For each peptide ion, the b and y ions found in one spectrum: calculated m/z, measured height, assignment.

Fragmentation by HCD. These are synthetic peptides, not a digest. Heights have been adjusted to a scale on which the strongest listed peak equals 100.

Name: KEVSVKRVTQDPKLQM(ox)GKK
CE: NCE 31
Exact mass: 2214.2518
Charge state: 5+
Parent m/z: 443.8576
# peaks
147.113 17.3 "y1"
240.136 9.3 "y4++"
258.145 4.0 "b2"
275.208 2.7 "y2"
315.857 100.0 "y8+++"
332.229 6.7 "y3"
357.213 4.0 "b3"
360.707 10.7 "y6++"
424.242 20.0 "b11+++"
424.755 17.3 "y7++"
473.281 53.3 "y8++"
479.265 5.3 "y4"
499.291 2.7 "b13+++"
530.795 2.7 "y9++"
536.986 2.7 "b14+++"
543.314 4.0 "b5"
558.322 4.0 "y14+++"
578.346 4.0 "b10++"
591.345 2.7 "y15+++"
607.323 5.3 "y5"
620.356 8.0 "y16+++"
635.859 36.0 "b11++"
645.348 2.7 "y11++"
684.386 2.7 "b12++"
720.407 8.0 "y6"
848.502 1.3 "y7"
$$$$

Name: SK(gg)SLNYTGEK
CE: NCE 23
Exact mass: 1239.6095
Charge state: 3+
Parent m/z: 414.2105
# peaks
147.113 13.0 "y1"
209.108 3.0 "b3++"
217.616 4.0 "y4++"
276.155 5.0 "y2"
299.148 18.0 "y5++"
322.672 16.0 "b5++"
330.177 20.0 "b2"
333.177 88.0 "y3"
356.169 4.0 "y6++"
404.203 6.0 "b6++"
417.209 29.0 "b3"
434.225 100.0 "y4"
454.727 5.0 "b7++"
456.227 8.0 "y8++"
530.293 26.0 "b4"
597.288 69.0 "y5"
644.336 48.0 "b5"
711.331 68.0 "y6"
807.400 19.0 "b6"
$$$$

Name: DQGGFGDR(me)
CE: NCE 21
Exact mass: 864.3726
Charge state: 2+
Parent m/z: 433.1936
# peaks
189.135 6.0 "y1"
244.093 43.0 "b2"
254.629 1.0 "y4++"
301.114 7.0 "b3"
304.162 2.0 "y2"
361.183 21.0 "y3"
375.680 4.0 "y7++"
505.204 1.0 "b5"
508.251 14.0 "y4"
565.273 18.0 "y5"
622.294 100.0 "y6"
$$$$

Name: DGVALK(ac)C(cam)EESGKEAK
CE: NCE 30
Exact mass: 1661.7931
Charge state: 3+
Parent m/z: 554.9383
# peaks
147.113 8.0 "y1"
173.056 7.0 "b2"
218.150 6.0 "y2"
272.124 19.0 "b3"
343.161 6.0 "b4"
347.193 3.0 "y3"
456.245 1.0 "b5"
519.232 11.0 "y9++"
532.309 4.0 "y5"
604.285 54.0 "y10++"
619.341 7.0 "y6"
660.827 40.0 "y11++"
696.345 100.0 "y12++"
745.880 6.0 "y13++"
748.384 4.0 "y7"
877.426 8.0 "y8"
1037.457 18.0 "y9"
1207.562 3.0 "y10"
$$$$

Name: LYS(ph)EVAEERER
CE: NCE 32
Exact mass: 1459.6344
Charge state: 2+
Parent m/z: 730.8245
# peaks
175.119 71.0 "y1"
277.155 24.0 "b2"
304.162 19.0 "y2"
359.678 3.0 "y5++"
395.196 24.0 "y6++"
444.153 3.0 "b3"
444.730 78.0 "y7++"
460.263 41.0 "y3"
509.252 100.0 "y8++"
589.305 52.0 "y4"
592.751 11.0 "y9++"
672.264 3.0 "b5"
718.348 18.0 "y5"
789.385 44.0 "y6"
888.453 19.0 "y7"
1017.496 22.0 "y8"
1286.530 3.0 "b10"
$$$$

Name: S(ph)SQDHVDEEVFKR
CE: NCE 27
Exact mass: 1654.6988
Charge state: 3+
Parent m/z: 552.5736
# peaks
175.119 19.0 "y1"
225.645 18.0 "y3++"
275.179 43.0 "y4++"
303.214 21.0 "y2"
339.700 39.0 "y5++"
404.222 44.0 "y6++"
450.282 100.0 "y3"
461.735 20.0 "y7++"
511.269 14.0 "y8++"
549.351 63.0 "y4"
579.799 36.0 "y9++"
637.312 85.0 "y10++"
678.393 22.0 "y5"
701.341 20.0 "y11++"
744.857 24.0 "y12++"
807.436 15.0 "y6"
922.463 17.0 "y7"
978.320 9.0 "b8"
1107.363 17.0 "b9"
$$$$

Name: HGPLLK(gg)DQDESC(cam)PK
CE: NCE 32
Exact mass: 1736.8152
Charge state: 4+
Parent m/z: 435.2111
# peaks
147.113 14.0 "y1"
195.088 25.0 "b2"
244.166 56.0 "y2"
292.140 9.0 "b3"
404.196 14.0 "y3"
405.224 100.0 "b4"
491.228 35.0 "y4"
518.309 21.0 "b5"
610.764 14.0 "y9++"
620.271 17.0 "y5"
735.298 20.0 "y6"
863.356 10.0 "y7"
978.383 16.0 "y8"
$$$$

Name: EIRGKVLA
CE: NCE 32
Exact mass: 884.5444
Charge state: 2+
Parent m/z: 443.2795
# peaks
203.139 57.0 "y2"
243.134 1.0 "b2"
292.679 1.0 "b5++"
342.214 35.0 "b6++"
378.758 17.0 "y7++"
398.756 45.0 "b7++"
456.257 2.0 "b4"
584.352 93.0 "b5"
643.425 5.0 "y6"
683.420 100.0 "b6"
796.504 3.0 "b7"
$$$$

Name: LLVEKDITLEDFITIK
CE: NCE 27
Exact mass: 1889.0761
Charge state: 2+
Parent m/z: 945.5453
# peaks
147.113 29.0 "y1"
227.175 85.0 "b2"
260.197 25.0 "y2"
326.244 30.0 "b3"
361.245 59.0 "y3"
455.286 47.0 "b4"
474.329 11.0 "y4"
583.381 16.0 "b5"
621.397 38.0 "y5"
635.350 21.0 "b11++"
698.408 45.0 "b6"
708.885 11.0 "b12++"
718.406 36.0 "y12++"
736.424 19.0 "y6"
782.927 56.0 "y13++"
811.492 47.0 "b7"
815.951 8.0 "b14++"
832.461 75.0 "y14++"
865.467 27.0 "y7"
889.003 21.0 "y15++"
912.540 20.0 "b8"
978.551 25.0 "y8"
1025.624 15.0 "b9"
1079.598 67.0 "y9"
1154.667 9.0 "b10"
1192.682 32.0 "y10"
1269.694 19.0 "b11"
1307.709 100.0 "y11"
1416.762 15.0 "b12"
1435.804 37.0 "y12"
1529.846 20.0 "b13"
1564.847 32.0 "y13"
1663.915 12.0 "y14"
$$$$

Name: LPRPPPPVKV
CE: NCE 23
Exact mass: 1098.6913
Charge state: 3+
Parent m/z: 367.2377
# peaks
118.086 2.0 "y1"
211.144 2.0 "b2"
232.653 28.0 "b4++"
246.181 21.0 "y2"
281.179 14.0 "b5++"
329.705 5.0 "b6++"
345.250 2.0 "y3"
367.245 18.0 "b3"
442.302 41.0 "y4"
445.285 5.0 "y8++"
464.298 14.0 "b4"
493.811 100.0 "y9++"
539.355 20.0 "y5"
733.461 5.0 "y7"
854.525 1.0 "b8"
$$$$

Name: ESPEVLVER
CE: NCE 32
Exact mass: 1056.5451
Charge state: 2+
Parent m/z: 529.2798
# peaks
175.119 10.0 "y1"
217.082 5.0 "b2"
304.162 11.0 "y2"
314.135 2.0 "b3"
403.230 26.0 "y3"
421.243 100.0 "y7++"
464.759 2.0 "y8++"
516.314 58.0 "y4"
615.382 54.0 "y5"
744.425 29.0 "y6"
841.478 28.0 "y7"
$$$$

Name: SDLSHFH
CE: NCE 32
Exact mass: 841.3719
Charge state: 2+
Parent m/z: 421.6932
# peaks
156.077 67.0 "y1"
203.066 49.0 "b2"
264.122 13.0 "y4++"
303.145 100.0 "y2"
316.150 6.0 "b3"
320.664 20.0 "y5++"
378.177 14.0 "y6++"
440.204 34.0 "y3"
527.236 81.0 "y4"
540.241 2.0 "b5"
640.320 32.0 "y5"
755.347 12.0 "y6"
$$$$

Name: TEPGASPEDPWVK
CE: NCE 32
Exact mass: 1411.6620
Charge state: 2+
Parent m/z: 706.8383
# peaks
147.113 11.0 "y1"
231.098 21.0 "b2"
246.181 11.0 "y2"
432.261 3.0 "y3"
435.721 6.0 "y7++"
456.209 3.0 "b5"
479.237 2.0 "y8++"
529.313 100.0 "y4"
543.241 2.0 "b6"
591.793 92.0 "y11++"
644.340 8.0 "y5"
773.383 3.0 "y6"
870.436 63.0 "y7"
957.468 28.0 "y8"
1028.505 13.0 "y9"
1085.526 27.0 "y10"
1182.579 20.0 "y11"
$$$$

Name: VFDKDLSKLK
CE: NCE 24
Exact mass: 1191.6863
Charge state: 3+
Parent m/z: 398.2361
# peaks
147.113 5.0 "y1"
247.144 4.0 "b2"
260.197 3.0 "y2"
294.708 5.0 "y5++"
388.292 2.0 "y3"
416.269 9.0 "y7++"
473.782 38.0 "y8++"
475.324 6.0 "y4"
490.266 3.0 "b4"
547.316 100.0 "y9++"
588.408 3.0 "y5"
605.293 2.0 "b5"
703.435 10.0 "y6"
831.530 2.0 "y7"
$$$$